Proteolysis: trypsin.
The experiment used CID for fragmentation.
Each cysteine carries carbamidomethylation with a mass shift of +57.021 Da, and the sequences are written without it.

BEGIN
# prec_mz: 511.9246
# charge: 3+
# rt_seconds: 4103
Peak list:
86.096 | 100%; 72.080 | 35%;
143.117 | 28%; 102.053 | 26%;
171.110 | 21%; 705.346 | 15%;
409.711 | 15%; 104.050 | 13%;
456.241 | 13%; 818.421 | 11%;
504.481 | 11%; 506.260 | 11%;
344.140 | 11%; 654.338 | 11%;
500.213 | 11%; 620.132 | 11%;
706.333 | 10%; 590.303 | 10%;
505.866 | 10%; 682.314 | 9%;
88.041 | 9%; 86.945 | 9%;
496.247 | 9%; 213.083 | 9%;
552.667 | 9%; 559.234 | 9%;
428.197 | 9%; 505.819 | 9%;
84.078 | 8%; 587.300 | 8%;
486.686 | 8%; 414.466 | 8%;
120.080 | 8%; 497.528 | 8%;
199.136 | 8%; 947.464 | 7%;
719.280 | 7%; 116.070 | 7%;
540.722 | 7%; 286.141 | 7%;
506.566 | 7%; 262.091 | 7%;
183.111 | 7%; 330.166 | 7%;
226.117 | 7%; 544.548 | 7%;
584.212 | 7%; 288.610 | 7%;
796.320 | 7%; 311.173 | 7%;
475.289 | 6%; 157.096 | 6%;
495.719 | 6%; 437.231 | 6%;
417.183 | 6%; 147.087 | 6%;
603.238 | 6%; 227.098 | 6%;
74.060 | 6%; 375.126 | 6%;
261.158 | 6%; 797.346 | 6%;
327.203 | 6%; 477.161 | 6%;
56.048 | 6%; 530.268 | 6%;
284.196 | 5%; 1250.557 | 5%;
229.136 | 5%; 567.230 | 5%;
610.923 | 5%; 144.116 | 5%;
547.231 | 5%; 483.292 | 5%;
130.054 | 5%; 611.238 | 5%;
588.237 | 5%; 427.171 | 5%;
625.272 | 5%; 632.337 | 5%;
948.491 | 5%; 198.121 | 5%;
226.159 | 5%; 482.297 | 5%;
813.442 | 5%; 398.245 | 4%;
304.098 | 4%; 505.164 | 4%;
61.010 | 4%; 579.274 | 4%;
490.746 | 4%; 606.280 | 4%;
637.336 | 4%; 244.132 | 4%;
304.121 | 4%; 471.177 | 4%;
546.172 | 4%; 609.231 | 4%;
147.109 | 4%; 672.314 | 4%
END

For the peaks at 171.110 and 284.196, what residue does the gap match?
The gap is 113.086, which matches leucine or isoleucine (L/I), residue mass 113.084.

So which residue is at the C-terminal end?
The residue is lysine (K).

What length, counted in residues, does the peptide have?
Peptide length = 14 residues.

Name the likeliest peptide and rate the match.
AVLGDMELDDTLNK
Conf.: very high, 99%
Other candidates: none

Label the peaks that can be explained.
72.080,imm(V)
74.060,y1^2+
86.096,imm(L/I)
102.053,imm(E)
104.050,imm(M)
143.117,a2
147.109,y1
171.110,b2
244.132,y2-NH3
261.158,y2
284.196,b3
286.141,LGD internal
330.166,DTL internal
409.711,y7^2+
456.241,b5
475.289,y4
590.303,y5
682.314,y12^2+
705.346,y6
818.421,y7
947.464,y8
1250.557,y11

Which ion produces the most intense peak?
Identity of m/z 86.096: imm(L/I) - the immonium ion of leucine or isoleucine.

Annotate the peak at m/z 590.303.
m/z 590.303 is y5: the last 5 residues (DTLNK), charge 1+.